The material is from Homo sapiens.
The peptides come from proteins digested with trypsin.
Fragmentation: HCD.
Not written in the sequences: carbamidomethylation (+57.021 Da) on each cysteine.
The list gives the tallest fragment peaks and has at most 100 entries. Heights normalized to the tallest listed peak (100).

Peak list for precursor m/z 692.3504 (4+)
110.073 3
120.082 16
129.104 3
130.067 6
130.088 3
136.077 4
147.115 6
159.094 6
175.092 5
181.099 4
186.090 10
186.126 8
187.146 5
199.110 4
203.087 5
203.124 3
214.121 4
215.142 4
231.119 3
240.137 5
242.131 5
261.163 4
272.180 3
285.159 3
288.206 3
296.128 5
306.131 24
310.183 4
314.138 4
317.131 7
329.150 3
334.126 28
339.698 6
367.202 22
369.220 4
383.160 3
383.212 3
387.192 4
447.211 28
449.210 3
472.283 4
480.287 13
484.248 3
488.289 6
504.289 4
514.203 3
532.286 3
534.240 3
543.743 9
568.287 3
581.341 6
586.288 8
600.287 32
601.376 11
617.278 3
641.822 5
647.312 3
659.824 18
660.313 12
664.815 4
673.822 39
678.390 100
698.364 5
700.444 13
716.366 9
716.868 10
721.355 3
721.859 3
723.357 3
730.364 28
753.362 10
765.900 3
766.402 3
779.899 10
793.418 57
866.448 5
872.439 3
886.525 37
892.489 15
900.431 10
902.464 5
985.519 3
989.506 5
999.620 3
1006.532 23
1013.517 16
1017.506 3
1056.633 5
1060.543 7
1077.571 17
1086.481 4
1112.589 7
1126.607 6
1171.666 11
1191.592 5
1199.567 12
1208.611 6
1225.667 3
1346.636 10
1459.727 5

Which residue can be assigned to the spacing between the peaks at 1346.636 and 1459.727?
The residue matching the gap of 113.091 is leucine or isoleucine (L/I), residue mass 113.084.

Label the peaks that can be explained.
| m/z | ion |
|---|---|
| 147.115 | y1 |
| 310.183 | y2 |
| 367.202 | y3 |
| 480.287 | y4 |
| 581.341 | y5 |
| 678.390 | y6 |
| 339.698 | y6++ |
| 793.418 | y7 |
| 892.489 | y8 |
| 1006.532 | y9 |
| 1077.571 | y10 |
| 1208.611 | y11 |
| 334.126 | b2 |
| 447.211 | b3 |
| 534.240 | b4 |
| 1086.481 | b10 |
| 543.743 | b10++ |
| 1199.567 | b11 |
| 600.287 | b11++ |
| 1346.636 | b12 |
| 673.822 | b12++ |
| 1459.727 | b13 |
| 730.364 | b13++ |
| 779.899 | b14++ |
| 129.104 | y1-H2O |
| 130.088 | y1-NH3 |
| 989.506 | y9-NH3 |
| 1060.543 | y10-NH3 |
| 1191.592 | y11-NH3 |
| 383.212 | b3-CH4SO |
| 664.815 | b12-H2O++ |
| 721.355 | b13-H2O++ |
| 306.131 | a2 |
| 175.092 | internal MA-CO |
| 181.099 | internal PT-H2O |
| 186.090 | internal AN |
| 186.126 | internal NV-CO |
| 187.146 | internal TI-CO |
| 199.110 | internal PT |
| 203.087 | internal MA |
| 203.124 | internal VM-CO |
| 214.121 | internal NV |
| 215.142 | internal TI |
| 231.119 | internal VM |
| 261.163 | internal LF |
| 285.159 | internal ANV |
| 296.128 | internal DPT-H2O |
| 314.138 | internal DPT |
| 317.131 | internal MAN |
| 329.150 | internal NVD |
| 369.220 | internal PTIG |
| 532.286 | internal PTIGY |
| 110.073 | H immonium |
| 120.082 | F immonium |
| 136.077 | Y immonium |
| 159.094 | W immonium |
| 721.859 | b13-H2O++ iso1 |

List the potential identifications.
M[Oxidation]WISSAEHAGLFLVMANVDPTIGYK
Estimated probability: 99%